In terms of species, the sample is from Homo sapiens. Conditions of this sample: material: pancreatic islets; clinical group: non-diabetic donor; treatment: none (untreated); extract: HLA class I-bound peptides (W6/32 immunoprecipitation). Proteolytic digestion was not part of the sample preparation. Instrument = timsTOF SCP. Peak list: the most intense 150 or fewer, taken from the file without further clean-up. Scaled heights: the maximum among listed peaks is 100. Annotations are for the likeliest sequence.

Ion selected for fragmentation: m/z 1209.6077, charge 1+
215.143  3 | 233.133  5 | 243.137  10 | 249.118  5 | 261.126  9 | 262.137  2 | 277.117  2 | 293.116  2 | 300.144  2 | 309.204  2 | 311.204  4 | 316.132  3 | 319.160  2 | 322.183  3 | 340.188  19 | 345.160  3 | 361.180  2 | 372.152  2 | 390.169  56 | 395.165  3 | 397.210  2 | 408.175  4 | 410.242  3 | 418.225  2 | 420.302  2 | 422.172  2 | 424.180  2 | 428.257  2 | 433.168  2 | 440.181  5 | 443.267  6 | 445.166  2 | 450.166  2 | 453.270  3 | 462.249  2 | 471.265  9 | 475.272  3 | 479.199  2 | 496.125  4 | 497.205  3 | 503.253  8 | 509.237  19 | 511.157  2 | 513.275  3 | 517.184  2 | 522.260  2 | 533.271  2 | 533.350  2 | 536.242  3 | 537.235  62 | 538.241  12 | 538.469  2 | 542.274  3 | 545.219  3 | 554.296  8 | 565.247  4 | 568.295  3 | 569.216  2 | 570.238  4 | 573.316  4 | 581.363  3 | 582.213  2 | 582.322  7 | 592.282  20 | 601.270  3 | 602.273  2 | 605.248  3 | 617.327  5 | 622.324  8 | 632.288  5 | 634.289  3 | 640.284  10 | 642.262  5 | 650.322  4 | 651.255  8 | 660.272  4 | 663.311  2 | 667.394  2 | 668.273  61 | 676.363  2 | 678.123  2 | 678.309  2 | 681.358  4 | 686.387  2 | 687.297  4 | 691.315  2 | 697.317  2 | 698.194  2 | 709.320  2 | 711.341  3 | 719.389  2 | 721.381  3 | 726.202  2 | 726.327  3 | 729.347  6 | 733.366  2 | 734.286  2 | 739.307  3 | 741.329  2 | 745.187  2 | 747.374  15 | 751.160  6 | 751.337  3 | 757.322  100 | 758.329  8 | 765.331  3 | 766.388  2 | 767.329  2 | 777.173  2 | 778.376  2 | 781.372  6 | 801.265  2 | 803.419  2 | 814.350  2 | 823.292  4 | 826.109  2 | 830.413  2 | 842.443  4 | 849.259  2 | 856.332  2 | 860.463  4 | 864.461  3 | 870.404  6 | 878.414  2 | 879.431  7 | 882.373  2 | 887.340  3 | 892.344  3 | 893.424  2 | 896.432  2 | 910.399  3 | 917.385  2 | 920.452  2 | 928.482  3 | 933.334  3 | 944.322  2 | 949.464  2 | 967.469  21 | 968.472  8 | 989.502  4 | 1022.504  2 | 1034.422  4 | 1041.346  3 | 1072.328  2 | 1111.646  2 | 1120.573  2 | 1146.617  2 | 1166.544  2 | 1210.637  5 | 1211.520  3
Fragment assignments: y4 (497.205), y5 +Y (660.272), y6 +P (757.322), y7 +I (870.404), y8 +P (967.469), b2 +LE (243.137), b3 +P (340.188), b4 +I (453.270), b7 +PYE (842.443), b8 +F (989.502), b9 +M (1120.573), y4-H2O (479.199), y5-H2O (642.262), y6-H2O (739.307), y8-H2O (949.464), a2 (215.143), int. PYE-H2O (372.152), int. PYE (390.169), int. YEF-H2O (422.172), int. YEF (440.181), int. PIPY (471.265), int. IPYE (503.253), int. PYEF (537.235), int. PYEFM (668.273), int. PIPYEF (747.374), int. PYEF M+1 (538.241), y6 M+1 (758.329), y8 M+1 (968.472)
Candidate: LEPIPYEFMA
How sure: 99%
Runners-up: n/a
Modifications: none
Calculated mass: 1208.5787 Da
Error: +17.9 ppm
Organism: Homo sapiens
Precursor neutral mass: 1208.600 Da